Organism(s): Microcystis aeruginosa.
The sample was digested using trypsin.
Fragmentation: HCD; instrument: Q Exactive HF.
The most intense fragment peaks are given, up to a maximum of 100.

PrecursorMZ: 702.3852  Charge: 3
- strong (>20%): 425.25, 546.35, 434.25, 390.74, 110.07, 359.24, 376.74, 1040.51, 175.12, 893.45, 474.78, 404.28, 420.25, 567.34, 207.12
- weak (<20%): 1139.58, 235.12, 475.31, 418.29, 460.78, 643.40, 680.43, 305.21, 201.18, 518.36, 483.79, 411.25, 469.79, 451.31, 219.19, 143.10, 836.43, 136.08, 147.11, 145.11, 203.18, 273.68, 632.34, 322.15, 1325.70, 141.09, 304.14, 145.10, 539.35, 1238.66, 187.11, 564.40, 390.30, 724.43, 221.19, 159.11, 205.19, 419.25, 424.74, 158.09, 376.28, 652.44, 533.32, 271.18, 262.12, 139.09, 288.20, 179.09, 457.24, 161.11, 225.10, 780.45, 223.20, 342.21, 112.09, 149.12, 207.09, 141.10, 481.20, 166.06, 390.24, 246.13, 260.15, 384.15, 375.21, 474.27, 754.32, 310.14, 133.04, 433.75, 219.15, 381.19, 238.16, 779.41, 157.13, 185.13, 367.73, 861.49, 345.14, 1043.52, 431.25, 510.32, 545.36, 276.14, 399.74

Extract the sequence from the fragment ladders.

The 3+ precursor at m/z 702.3852 corresponds to a neutral mass of 2104.134 Da.

y ions, from the C-terminus, starting at water plus a proton (19.018):
y1 175.12: +156.10 = R
y2 288.20: +113.08 = L/I
y3 359.24: +71.04 = A
y4 474.27: +115.03 = D
y6 632.34: +158.07 = a gap that may be A + S, or G + T (this step gives no order)
y7 779.41: +147.07 = F
y8 836.43: +57.02 = G
y9 893.45: +57.02 = G
y10 1040.51: +147.06 = F
y11 1139.58: +99.07 = V
y12 1238.66: +99.08 = V
y13 1325.70: +87.04 = S
From the last y ion up to MH+: 779.44 = a gap (residues unknown)

The b series is read from the N-terminus and starts from a proton (1.007):
b1 418.29: +417.28 = L/I with the terminal +304.21
b2 475.31: +57.02 = G
b3 546.35: +71.04 = A
b4 643.40: +97.05 = P
b5 780.45: +137.05 = H

Reading, N- to C-terminus: (+304.21)-LGAPHSVVFGGF[158.07 Da]DALR (unresolved stretches are given as masses). Any L could be I.

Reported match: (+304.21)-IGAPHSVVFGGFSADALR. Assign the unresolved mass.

158.07 = SA (calculated 158.069)
Whole peptide: calculated 2104.137 Da, measured 2104.134.

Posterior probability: 99%
Interpreted peaks: 425.25 is b6-H2O 2+, 546.35 is b3, 434.25 is b6 2+, 390.74 is b5 2+, 110.07 is H immonium, 359.24 is y3, 1040.51 is y10, 175.12 is y1, 893.45 is y9, 474.78 is b7-H2O 2+, 207.12 is internal-PH-CO, 1139.58 is y11, 235.12 is internal-PH, 475.31 is b2, 418.29 is b1, 643.40 is b4, 518.36 is a3, 483.79 is b7 2+, 836.43 is y8, 632.34 is y6, 322.15 is internal-PHS, 1325.70 is y13, 304.14 is internal-PHS-H2O, 1238.66 is y12, 187.11 is internal-SV, 390.30 is a1, 159.11 is internal-SV-CO, 158.09 is y1-NH3, 533.32 is b8 2+, 271.18 is y2-NH3, 262.12 is internal-FGG, 288.20 is y2, 457.24 is y4-NH3, 225.10 is internal-HS, 780.45 is b5, 342.21 is y3-NH3, 112.09 is R-NH3 immonium, 207.09 is internal-HS-H2O, 474.27 is y4, 779.41 is y7, 157.13 is internal-AL-CO, 185.13 is internal-AL, 345.14 is internal-SADA